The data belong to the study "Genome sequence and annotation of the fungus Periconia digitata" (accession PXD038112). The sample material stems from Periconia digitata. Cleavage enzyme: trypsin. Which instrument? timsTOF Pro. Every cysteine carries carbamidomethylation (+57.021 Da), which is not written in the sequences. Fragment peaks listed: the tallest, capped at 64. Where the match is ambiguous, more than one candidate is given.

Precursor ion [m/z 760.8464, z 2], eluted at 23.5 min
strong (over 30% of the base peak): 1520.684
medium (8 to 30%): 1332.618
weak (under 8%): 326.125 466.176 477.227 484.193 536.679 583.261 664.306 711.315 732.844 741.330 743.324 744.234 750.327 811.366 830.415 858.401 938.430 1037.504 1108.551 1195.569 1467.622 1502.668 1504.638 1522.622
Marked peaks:
m/z 477.227: y4
m/z 938.430: y8
m/z 1037.504: y9
m/z 1108.551: y10
m/z 1195.569: y11
m/z 1332.618: y12
m/z 326.125: b3
m/z 484.193: b5
m/z 583.261: b6
m/z 711.315: b8
m/z 858.401: b9
m/z 466.176: b5-H2O
m/z 1520.684: precursor
Peptide matches: {"GMHSAVGAFWNTDK": 0.99}
Chemical formula: C67H97N19O20S
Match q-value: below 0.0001
Protein: Dynein light chain (PDIGIT_LOCUS11806, A0A9W4XNR5)
Protein positions: 95-108
Precursor neutral mass: 1519.678 Da
Residues the ladder does not order: G1-M2, G7-A8, N11-K14